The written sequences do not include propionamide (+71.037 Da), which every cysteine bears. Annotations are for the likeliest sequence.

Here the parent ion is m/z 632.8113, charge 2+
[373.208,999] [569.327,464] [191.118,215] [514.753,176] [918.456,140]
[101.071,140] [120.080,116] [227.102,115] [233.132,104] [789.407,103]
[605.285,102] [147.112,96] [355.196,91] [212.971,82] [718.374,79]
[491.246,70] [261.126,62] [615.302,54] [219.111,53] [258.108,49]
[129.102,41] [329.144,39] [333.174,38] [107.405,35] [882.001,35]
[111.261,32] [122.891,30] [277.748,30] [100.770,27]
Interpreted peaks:
147.112	y1 +K
333.174	y3 +GE
491.246	y5 +SA
605.285	y6 +N
718.374	y7 +L
789.407	y8 +A
918.456	y9 +E
219.111	b2 +AF
129.102	y1-18
514.753	y10-18^2
191.118	a2
258.108	int AGE
329.144	int QEA
101.071	imm Q
120.080	imm F
First choice: AFQEALNSAGEK (secure, 99%)
Modifications: none | Formula: C54H85N15O20 | Calculated mass: 1263.6095 Da | Precursor error: -1.2 ppm | Intensity explained: 40% | Taxon: Bos taurus | Precursor neutral mass: 1263.608 Da | Termini: one end was not made by the enzyme | Order taken from the database: A1-F2, S8-A9, G10-E11

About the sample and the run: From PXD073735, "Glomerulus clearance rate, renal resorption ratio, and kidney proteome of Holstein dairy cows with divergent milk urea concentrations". The sample was prepared from Bos taurus. Peptides were produced with trypsin as the protease. Run on Q Exactive HF.